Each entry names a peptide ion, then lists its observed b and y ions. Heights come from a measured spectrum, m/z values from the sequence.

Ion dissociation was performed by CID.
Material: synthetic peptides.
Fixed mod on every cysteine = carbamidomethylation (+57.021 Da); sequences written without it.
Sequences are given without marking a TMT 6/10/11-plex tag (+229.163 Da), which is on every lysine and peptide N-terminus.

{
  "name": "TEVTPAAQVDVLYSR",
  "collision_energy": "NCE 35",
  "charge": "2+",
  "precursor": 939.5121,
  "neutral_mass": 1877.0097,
  "peak_list": {"1218.648": [999, "y11+"], "637.367": [879, "y5+"], "660.377": [599, "b4+"], "1241.657": [569, "b10+"], "460.260": [490, "b2+"], "1319.695": [430, "y12+"], "559.329": [410, "b3+"], "1418.764": [270, "y13+"], "899.504": [160, "b7+"], "709.886": [140, "y13++"], "828.466": [130, "b6+"], "1547.806": [130, "y14+"], "1027.562": [100, "b8+"], "1050.558": [100, "y9+"], "331.218": [90, "b1+"], "979.521": [90, "y8+"], "1340.726": [90, "b11+"], "752.394": [80, "y6+"], "851.462": [80, "y7+"], "1453.810": [80, "b12+"], "1126.631": [70, "b9+"], "538.298": [60, "y4+"], "1121.595": [60, "y10+"], "1703.905": [60, "b14+"], "425.214": [40, "y3+"], "1616.873": [30, "b13+"], "757.429": [20, "b5+"], "774.407": [10, "y14++"]}
}

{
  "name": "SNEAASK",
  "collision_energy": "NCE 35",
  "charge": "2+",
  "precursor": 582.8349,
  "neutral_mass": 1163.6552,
  "peak_list": {"560.288": [999, "b3+"], "605.382": [639, "y4+"], "463.308": [450, "y2+"], "534.345": [440, "y3+"], "631.325": [300, "b4+"], "376.276": [280, "y1+"], "848.468": [270, "y6+"], "702.362": [240, "b5+"], "789.394": [190, "b6+"], "734.425": [170, "y5+"], "431.245": [150, "b2+"], "317.202": [130, "b1+"], "303.195": [10, "y4++"]}
}

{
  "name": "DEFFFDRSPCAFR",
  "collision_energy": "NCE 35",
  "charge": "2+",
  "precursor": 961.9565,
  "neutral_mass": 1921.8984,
  "peak_list": {"789.862": [999, "y12++"], "1030.472": [490, "b6+"], "893.441": [290, "y7+"], "725.340": [170, "y11++"], "737.340": [160, "y6+"], "447.224": [80, "y7++"], "874.901": [80, "b12++"], "650.308": [60, "y5+"], "345.197": [50, "b1+"], "474.240": [50, "b2+"], "1748.794": [50, "b12+"], "768.377": [40, "b4+"], "915.445": [40, "b5+"], "1186.573": [40, "b7+"], "1449.673": [30, "y11+"], "621.308": [20, "b3+"], "651.806": [20, "y10++"], "801.366": [20, "b11++"], "1273.605": [20, "b8+"], "1008.468": [10, "y8+"], "1578.716": [10, "y12+"]}
}

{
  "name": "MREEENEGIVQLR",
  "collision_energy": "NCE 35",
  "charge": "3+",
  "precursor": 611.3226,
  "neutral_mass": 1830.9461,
  "peak_list": {"685.436": [999, "y6+"], "772.882": [769, "b11++"], "659.319": [739, "b9++"], "574.266": [709, "b7++"], "708.853": [689, "b10++"], "602.777": [679, "b8++"], "515.330": [669, "y4+"], "509.745": [430, "b6++"], "452.723": [420, "b5++"], "829.424": [400, "b12++"], "388.202": [360, "b4++"], "928.521": [330, "y8+"], "814.478": [230, "y7+"], "416.262": [190, "y3+"], "628.414": [170, "y5+"], "1057.564": [150, "y9+"], "593.807": [120, "y10++"], "323.681": [100, "b3++"], "259.160": [90, "b2++"], "288.203": [80, "y2+"], "1204.547": [80, "b8+"], "361.211": [60, "b1+"], "175.119": [50, "y1+"], "1186.606": [50, "y10+"], "1317.631": [50, "b9+"], "736.379": [40, "y12++"], "904.440": [40, "b5+"], "1416.699": [40, "b10+"], "775.397": [30, "b4+"], "1018.482": [30, "b6+"], "1147.525": [30, "b7+"], "258.169": [20, "y4++"], "517.312": [20, "b2+"], "1315.649": [20, "y11+"], "343.221": [10, "y6++"], "464.764": [10, "y8++"]}
}